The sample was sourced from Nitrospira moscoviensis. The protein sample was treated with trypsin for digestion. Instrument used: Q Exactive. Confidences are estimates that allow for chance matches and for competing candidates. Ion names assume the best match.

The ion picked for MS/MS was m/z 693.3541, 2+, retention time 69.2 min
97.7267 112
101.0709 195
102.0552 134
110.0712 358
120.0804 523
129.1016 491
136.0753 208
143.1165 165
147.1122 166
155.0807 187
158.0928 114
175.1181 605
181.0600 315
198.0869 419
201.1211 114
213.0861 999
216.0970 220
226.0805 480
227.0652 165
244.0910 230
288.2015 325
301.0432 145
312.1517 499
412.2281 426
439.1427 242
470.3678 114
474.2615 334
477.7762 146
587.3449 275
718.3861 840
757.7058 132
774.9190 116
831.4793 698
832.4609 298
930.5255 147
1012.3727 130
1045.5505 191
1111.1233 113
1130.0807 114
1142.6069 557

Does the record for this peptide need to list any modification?
Nope.

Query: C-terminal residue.
Arginine (R).

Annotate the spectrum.
mz,ion
175.12,y1
288.20,y2
474.26,y4
587.34,y5
718.39,y6
831.48,y7
930.53,y8
1045.55,y9
1142.61,y10
244.09,b2
158.09,y1-NH3
226.08,b2-H2O
227.07,b2-NH3
439.14,b4-NH3
101.07,a1
216.10,a2
213.09,internal DP
312.15,internal PDV
102.06,Imm-E

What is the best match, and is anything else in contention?
1) QDPDVIMIGEIR, 99%

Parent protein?
protein-secreting ATPase (gspE, A0A0K2GD48), residues 427 to 438.

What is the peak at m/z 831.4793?
Peak m/z 831.4793 -> y7: the last 7 residues (IMIGEIR), charge 1+.

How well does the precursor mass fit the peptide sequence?
Compared with the calculated m/z (693.3583), the error amounts to -6.1 ppm.